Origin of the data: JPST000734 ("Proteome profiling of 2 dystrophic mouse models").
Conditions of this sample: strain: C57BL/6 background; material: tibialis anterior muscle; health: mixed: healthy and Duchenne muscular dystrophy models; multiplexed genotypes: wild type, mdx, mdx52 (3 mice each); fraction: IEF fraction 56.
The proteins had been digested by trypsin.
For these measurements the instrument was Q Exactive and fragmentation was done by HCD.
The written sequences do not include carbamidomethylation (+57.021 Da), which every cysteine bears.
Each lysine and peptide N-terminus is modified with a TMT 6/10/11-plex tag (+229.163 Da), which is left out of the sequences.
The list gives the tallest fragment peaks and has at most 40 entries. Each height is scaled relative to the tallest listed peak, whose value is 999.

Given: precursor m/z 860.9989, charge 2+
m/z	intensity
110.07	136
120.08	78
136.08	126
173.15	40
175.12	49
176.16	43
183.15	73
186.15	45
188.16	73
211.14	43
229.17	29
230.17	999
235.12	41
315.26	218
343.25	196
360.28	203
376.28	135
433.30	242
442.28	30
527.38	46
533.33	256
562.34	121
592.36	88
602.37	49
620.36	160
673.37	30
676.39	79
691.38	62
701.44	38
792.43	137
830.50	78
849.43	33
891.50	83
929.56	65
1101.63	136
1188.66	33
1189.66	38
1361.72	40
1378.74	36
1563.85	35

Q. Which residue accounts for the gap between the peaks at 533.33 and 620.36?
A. gap=87.03; residue=serine (S); residue mass=87.03

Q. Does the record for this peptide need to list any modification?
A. Yes. Modification(s): oxidation to kynurenine on W2.

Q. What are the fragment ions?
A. 230.17 tag ion, 533.33 b2, 433.30 y2, 315.26 a1, 343.25 b1, 620.36 b3, 792.43 y5, 1101.63 y8, 376.28 y1, 562.34 y3, 592.36 a3, 891.50 y6, 830.50 b5, 183.15 PL-CO internal, 929.56 b6, 691.38 y4, 211.14 PL internal, 1361.72 y10-NH3, 1189.66 y9 13C, 1378.74 y10, 1188.66 y9, 673.37 y4-H2O

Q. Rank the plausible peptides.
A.
1. IW[+3.9949]SPLVTEEGK (high, 90%)

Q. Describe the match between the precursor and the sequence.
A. The m/z calculates to 860.9979, so the error is +1.1 ppm.

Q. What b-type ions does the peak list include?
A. b1, b2, b3, b5 and b6.

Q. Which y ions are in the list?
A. y1, y2, y3, y4, y5, y6, y8, y9 and y10.